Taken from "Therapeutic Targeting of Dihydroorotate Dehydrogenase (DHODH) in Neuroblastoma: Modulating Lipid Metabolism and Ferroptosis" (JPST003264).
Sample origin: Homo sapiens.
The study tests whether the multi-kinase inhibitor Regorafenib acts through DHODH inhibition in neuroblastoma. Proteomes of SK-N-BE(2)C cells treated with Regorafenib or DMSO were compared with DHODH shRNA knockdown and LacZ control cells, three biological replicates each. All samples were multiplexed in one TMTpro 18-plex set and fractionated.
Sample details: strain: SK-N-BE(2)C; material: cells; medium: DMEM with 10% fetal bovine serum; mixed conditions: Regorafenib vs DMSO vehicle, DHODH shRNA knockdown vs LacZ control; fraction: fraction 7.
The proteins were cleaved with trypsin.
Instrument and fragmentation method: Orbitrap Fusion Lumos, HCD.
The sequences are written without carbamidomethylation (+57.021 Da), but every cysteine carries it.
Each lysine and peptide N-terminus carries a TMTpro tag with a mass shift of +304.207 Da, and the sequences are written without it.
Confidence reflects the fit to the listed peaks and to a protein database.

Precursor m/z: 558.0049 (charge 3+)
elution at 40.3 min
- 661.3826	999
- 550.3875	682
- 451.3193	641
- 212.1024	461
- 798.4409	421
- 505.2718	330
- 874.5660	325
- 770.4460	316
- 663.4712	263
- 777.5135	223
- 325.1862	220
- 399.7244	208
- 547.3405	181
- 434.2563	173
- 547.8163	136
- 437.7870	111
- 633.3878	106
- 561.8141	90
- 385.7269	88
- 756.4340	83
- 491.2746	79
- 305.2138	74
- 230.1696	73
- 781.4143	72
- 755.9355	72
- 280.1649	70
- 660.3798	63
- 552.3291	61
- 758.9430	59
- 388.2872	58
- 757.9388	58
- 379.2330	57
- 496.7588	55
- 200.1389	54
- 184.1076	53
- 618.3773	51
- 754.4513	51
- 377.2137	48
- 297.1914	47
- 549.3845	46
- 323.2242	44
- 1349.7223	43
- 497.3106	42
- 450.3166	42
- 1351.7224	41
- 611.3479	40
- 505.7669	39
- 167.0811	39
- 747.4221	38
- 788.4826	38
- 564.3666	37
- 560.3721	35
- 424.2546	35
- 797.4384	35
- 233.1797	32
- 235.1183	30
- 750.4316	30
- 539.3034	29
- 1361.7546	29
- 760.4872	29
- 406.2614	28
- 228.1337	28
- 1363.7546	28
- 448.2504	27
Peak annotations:
* 451.3193 = y1
* 550.3875 = y2
* 663.4712 = y3
* 777.5135 = y4
* 874.5660 = y5
* 437.7870 = y5²⁺
* 434.2563 = b1
* 547.3405 = b2
* 661.3826 = b3
* 798.4409 = b4
* 399.7244 = b4²⁺
* 448.2504 = b5²⁺
* 505.2718 = b6²⁺
* 561.8141 = b7²⁺
* 611.3479 = b8²⁺
* 760.4872 = y4-NH3
* 781.4143 = b4-NH3
* 496.7588 = b6-NH3²⁺
* 406.2614 = a1
* 633.3878 = a3
* 770.4460 = a4
* 552.3291 = parent-NH3³⁺
* 184.1076 = internal PN-CO
* 200.1389 = internal LN-CO
* 212.1024 = internal PN
* 228.1337 = internal LN
* 235.1183 = internal HP
* 325.1862 = internal PNI
* 424.2546 = internal PNIV
* 305.2138 = intact tag
Peptide call: ELNHPNIVK
Chance of being right: 0.99
Modifications: only the fixed ones; Observed mass: 1670.993 Da; Order taken from the database: none